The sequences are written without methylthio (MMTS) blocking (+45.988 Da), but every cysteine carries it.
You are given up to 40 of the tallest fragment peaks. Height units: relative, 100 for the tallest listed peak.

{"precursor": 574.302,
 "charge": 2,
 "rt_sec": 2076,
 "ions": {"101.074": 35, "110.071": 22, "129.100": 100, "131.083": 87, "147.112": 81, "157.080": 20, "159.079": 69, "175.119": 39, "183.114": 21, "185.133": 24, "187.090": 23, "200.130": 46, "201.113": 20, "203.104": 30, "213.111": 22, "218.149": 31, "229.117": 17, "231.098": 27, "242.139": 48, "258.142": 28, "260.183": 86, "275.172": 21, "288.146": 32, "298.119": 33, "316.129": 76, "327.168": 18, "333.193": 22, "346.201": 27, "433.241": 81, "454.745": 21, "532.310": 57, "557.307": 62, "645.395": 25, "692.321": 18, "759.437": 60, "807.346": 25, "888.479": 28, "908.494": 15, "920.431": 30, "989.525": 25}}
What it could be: {"SATENLVSAQK": "99%"}
PTMs: none; Formula: C47H82N14O19; Calculated monoisotopic mass: 1146.5881 Da; Share of listed intensity explained: 36%; Observed mass: 1146.589 Da; Residues whose order the peaks leave open: S1-A2, S8-A9
Matched peaks: {"131.083": "a2", "147.112": "y1", "159.079": "b2", "258.142": "y2-NH3", "275.172": "y2", "433.241": "y4", "532.310": "y5", "645.395": "y6", "759.437": "y7", "888.479": "y8", "989.525": "y9"}

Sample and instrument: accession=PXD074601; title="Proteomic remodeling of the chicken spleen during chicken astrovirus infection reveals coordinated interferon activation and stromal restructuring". Taxon: Gallus gallus. Proteins were cut into peptides with trypsin. Acquisition instrument: Q Exactive.